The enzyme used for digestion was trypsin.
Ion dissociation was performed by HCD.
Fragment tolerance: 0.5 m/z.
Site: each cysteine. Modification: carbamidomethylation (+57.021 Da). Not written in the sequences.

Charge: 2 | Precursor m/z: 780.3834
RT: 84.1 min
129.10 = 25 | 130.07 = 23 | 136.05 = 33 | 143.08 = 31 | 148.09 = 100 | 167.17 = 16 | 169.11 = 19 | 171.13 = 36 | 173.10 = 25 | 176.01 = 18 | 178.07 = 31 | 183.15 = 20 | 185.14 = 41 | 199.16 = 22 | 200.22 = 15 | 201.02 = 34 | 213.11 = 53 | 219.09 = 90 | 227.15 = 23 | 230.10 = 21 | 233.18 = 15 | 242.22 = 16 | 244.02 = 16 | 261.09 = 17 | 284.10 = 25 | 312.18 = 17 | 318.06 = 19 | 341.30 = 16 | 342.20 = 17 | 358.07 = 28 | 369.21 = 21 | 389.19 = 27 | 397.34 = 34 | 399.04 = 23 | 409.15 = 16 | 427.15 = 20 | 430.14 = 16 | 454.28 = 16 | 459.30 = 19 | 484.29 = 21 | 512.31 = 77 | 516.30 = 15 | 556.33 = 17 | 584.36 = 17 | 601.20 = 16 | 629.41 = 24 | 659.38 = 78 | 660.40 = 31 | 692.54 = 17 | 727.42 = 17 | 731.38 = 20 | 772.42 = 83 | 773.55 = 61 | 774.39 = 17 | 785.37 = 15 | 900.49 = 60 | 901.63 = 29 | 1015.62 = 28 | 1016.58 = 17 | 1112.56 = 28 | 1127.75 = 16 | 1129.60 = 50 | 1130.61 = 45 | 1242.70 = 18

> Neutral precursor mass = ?
First m/z − 1.00728, then × 2: 1558.752 Da.

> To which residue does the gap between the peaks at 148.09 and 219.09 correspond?
Delta = 71.00; match: alanine (A) (residue mass 71.04).

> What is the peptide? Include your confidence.
DPEGLFLQDNIVAE [near certain, 99%]

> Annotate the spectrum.
148.09 = y1 | 185.14 = a2 | 213.11 = b2 | 219.09 = y2 | 342.20 = b3 | 484.29 = a5 | 512.31 = b5 | 659.38 = b6 | 660.40 = y6 | 772.42 = b7 | 900.49 = b8 | 1015.62 = b9 | 1016.58 = b9+i | 1112.56 = b10-NH3 | 1129.60 = b10 | 1130.61 = b10+i | 1242.70 = b11